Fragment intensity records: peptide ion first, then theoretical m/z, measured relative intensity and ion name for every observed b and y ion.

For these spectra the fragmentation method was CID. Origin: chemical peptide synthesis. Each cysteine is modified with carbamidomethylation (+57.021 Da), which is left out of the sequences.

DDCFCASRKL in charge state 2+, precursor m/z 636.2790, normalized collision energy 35
231.061 2 b(2)
260.197 3 y(2)
367.703 1 y(6)++
391.092 14 b(3)
416.298 6 y(3)
441.237 4 y(7)++
503.330 19 y(4)
506.684 1 b(8)++
521.252 100 y(8)++
538.160 4 b(4)
570.732 8 b(9)++
574.367 23 y(5)
578.766 64 y(9)++
698.191 4 b(5)
734.398 42 y(6)
769.228 3 b(6)
856.260 1 b(7)
881.466 22 y(7)
1012.361 14 b(8)
1041.497 2 y(8)
1140.456 1 b(9)
1156.524 1 y(9)

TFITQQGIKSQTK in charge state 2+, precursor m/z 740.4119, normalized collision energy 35
248.160 7 y(2)
249.123 20 b(2)
362.207 9 b(3)
376.219 3 y(3)
381.229 1 y(7)++
445.259 18 y(8)++
463.251 58 y(4)
463.255 58 b(4)
509.288 2 y(9)++
509.290 2 b(9)++
559.812 51 y(10)++
591.314 45 b(5)
591.346 45 y(5)
616.354 100 y(11)++
667.359 6 b(12)++
689.888 8 y(12)++
704.430 14 y(6)
719.372 11 b(6)
761.452 67 y(7)
776.394 9 b(7)
889.478 47 b(8)
889.510 47 y(8)
1017.569 30 y(9)
1017.573 30 b(9)
1104.605 9 b(10)
1118.616 63 y(10)
1231.700 15 y(11)
1232.663 25 b(11)
1333.711 11 b(12)

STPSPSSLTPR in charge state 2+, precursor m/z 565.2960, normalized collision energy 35
175.119 1 y(1)
189.087 1 b(2)
272.172 1 y(2)
286.140 1 b(3)
287.171 1 y(5)++
373.172 2 b(4)
373.219 2 y(3)
379.214 3 y(7)++
471.256 100 y(9)++
486.303 1 y(4)
521.780 1 y(10)++
557.257 15 b(6)
573.336 1 y(5)
644.289 1 b(7)
660.367 1 y(6)
757.373 6 b(8)
757.420 6 y(7)
844.452 1 y(8)
858.420 1 b(9)
941.505 6 y(9)
955.473 1 b(10)
1042.553 1 y(10)

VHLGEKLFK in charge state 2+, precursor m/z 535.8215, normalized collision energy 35
204.124 1 b(4)++
237.135 53 b(2)
268.645 1 b(5)++
294.181 5 y(2)
350.219 33 b(3)
361.216 1 y(6)++
389.235 1 b(7)++
407.240 6 b(4)
407.265 6 y(3)
417.758 1 y(7)++
462.769 3 b(8)++
486.287 55 y(8)++
536.283 1 b(5)
664.378 6 b(6)
664.403 6 y(5)
721.424 52 y(6)
777.462 5 b(7)
834.508 100 y(7)
924.530 13 b(8)
971.567 1 y(8)